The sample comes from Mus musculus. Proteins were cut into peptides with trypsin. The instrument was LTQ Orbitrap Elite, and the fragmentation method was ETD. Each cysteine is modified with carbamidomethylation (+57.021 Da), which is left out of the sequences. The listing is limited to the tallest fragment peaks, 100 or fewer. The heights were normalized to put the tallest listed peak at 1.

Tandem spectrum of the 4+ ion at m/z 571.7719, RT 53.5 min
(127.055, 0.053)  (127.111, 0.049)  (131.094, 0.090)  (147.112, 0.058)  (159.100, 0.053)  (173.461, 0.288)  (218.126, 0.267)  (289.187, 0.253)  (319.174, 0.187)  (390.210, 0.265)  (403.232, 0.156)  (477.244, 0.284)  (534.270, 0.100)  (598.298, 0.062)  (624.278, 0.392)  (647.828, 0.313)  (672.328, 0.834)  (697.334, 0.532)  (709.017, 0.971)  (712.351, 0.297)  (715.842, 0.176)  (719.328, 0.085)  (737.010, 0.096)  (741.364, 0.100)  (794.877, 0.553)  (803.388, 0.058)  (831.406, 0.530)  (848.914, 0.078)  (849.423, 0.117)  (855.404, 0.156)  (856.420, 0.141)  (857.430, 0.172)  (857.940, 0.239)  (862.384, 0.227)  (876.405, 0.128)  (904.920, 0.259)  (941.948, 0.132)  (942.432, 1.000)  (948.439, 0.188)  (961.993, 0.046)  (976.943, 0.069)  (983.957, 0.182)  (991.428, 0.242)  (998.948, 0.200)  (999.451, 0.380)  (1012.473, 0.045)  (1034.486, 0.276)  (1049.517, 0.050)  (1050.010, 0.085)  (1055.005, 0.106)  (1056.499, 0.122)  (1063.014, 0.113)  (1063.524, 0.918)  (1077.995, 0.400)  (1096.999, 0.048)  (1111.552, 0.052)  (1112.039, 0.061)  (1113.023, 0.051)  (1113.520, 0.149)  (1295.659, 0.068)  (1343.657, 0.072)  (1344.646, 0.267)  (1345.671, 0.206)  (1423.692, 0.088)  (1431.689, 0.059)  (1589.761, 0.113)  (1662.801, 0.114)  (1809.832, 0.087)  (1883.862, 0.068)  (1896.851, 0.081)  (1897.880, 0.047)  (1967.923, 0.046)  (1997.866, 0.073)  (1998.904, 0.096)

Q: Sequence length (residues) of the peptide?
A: 21 residues.

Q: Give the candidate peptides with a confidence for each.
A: LGTNMYSASRPVETHM[Oxidation]SATSK, 0.99

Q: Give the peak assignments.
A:
131.094 → z1
147.112 → y1
218.126 → z2
289.187 → c3
319.174 → z3
390.210 → z4
403.232 → c4
477.244 → z5
534.270 → c5
598.298 → c11++
624.278 → z6
647.828 → c12++
672.328 → z12++
697.334 → c6
712.351 → c13++
715.842 → z13++
794.877 → z15++
831.406 → c15++
855.404 → c8
862.384 → z8
876.405 → z16++
904.920 → c16++
942.432 → c9
948.439 → c17++
983.957 → c18++
991.428 → z9
998.948 → z18++
999.451 → z18++ 13C
1034.486 → c19++
1077.995 → c20++
1343.657 → z12
1423.692 → c13
1431.689 → z13+H
1589.761 → z15+H
1883.862 → z17+H

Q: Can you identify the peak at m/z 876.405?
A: m/z 876.405 = z16++; the last 16 residues (YSASRPVETHMSATSK), charge 2+.

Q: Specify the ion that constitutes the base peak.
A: m/z 942.432, ion c9, the first 9 residues (LGTNMYSAS), charge 1+.

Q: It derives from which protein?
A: Protein OSCP1 (Oscp1, Q8BHW2), residues 246 to 266.